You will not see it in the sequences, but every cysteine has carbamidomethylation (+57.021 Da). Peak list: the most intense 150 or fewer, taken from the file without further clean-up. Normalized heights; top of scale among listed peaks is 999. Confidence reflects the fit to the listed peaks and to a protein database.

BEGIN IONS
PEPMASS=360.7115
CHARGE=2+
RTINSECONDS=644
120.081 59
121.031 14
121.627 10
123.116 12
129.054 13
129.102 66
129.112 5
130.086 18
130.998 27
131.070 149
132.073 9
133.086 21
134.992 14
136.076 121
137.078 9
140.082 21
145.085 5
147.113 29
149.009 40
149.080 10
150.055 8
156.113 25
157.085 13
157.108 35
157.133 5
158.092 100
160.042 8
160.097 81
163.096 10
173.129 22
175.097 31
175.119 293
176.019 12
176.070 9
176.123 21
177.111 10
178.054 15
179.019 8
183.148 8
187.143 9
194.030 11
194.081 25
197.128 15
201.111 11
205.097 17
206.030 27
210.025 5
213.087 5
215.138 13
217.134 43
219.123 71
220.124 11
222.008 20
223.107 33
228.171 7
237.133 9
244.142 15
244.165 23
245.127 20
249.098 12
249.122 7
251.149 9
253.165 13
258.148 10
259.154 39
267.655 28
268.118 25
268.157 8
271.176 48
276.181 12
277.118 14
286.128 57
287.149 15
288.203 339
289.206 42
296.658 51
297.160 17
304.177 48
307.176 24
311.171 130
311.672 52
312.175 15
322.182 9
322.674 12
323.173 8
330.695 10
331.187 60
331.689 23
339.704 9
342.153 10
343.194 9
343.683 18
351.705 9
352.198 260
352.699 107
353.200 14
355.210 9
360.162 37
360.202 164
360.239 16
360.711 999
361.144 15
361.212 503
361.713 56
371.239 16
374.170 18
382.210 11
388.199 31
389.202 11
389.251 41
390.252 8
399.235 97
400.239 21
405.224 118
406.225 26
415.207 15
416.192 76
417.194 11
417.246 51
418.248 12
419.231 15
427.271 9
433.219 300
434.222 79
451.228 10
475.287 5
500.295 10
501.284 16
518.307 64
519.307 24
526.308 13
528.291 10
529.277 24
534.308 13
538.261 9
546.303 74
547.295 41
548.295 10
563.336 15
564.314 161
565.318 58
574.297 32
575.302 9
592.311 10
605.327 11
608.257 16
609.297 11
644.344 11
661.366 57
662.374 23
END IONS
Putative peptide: KGGGVFR [80%]
Fragment matches: [(175.119, "y1 +R"), (399.235, "b5"), (546.303, "b6 +F"), (157.108, "y1-18"), (158.092, "y1-17"), (304.177, "y2-18"), (382.210, "b5-17"), (528.291, "b6-18"), (529.277, "b6-17"), (371.239, "a5"), (518.307, "a6"), (351.705, "prec-18(2+)"), (352.198, "prec-17(2+)"), (360.711, "prec(2+)"), (120.081, "immonium F"), (129.112, "immonium R"), (176.123, "y1 M+1"), (352.699, "prec-17(2+) M+1"), (353.200, "prec-17(2+) M+2"), (361.212, "prec(2+) M+1"), (361.713, "prec(2+) M+2"), (400.239, "b5 M+1"), (519.307, "a6 M+1")]

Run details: The biological material was derived from Mus musculus. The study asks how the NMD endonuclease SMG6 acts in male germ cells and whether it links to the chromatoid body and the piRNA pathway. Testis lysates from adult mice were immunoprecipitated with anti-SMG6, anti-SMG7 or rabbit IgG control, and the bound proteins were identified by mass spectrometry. Conditions of this sample: material: testis lysate; treatment: immunoprecipitation with anti-SMG7. Proteolytic enzyme: trypsin. Spectra were acquired by HCD fragmentation; the instrument was LTQ Orbitrap Elite.